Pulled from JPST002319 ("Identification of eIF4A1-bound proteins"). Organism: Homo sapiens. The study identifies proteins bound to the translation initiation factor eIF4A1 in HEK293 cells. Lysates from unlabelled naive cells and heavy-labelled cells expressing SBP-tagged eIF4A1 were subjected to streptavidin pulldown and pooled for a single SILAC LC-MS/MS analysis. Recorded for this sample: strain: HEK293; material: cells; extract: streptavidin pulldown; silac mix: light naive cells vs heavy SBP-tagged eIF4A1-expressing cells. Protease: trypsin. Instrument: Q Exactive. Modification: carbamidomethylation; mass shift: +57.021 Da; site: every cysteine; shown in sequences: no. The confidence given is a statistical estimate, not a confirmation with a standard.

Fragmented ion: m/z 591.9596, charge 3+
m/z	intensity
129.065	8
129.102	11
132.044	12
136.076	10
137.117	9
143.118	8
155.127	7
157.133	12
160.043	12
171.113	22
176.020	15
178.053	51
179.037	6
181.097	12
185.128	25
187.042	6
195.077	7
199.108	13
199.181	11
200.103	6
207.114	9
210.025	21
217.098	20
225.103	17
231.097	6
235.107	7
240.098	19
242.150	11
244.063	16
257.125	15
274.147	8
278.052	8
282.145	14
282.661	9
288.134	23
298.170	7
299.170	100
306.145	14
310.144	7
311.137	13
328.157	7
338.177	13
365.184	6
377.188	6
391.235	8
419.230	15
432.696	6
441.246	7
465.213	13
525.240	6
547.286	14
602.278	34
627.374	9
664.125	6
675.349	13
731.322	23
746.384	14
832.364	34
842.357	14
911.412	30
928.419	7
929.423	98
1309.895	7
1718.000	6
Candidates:
1) FSALQQAVPTESTDNR[Label:13C(6)15N(4)] (99%)
Modifications: a heavy SILAC label on R16
Formula: C68[13C]6H118N18[15N]4O28
Theoretical neutral mass: 1772.8569 Da
Mass error: +0.1 ppm
Precursor neutral mass: 1772.857 Da
Order not shown by the fragments: F1-S2, S12-D14
Peak labels: 143.12 internal-AV-CO | 171.11 internal-AV | 181.10 internal-PT-H2O | 185.13 y1 | 199.11 internal-PT | 200.10 internal-QA | 207.11 a2 | 217.10 b2-H2O | 231.10 internal-TE | 235.11 b2 | 242.15 internal-LQ | 257.13 internal-QQ | 282.15 y2-NH3 | 288.13 b3-H2O | 299.17 y2 | 306.15 b3 | 391.24 a4 | 419.23 b4 | 441.25 internal-ALQQ | 465.21 y8 2+ | 547.29 b5 | 602.28 y5 | 675.35 b6 | 731.32 y6 | 746.38 b7 | 832.36 y7 | 911.41 y8-H2O | 929.42 y8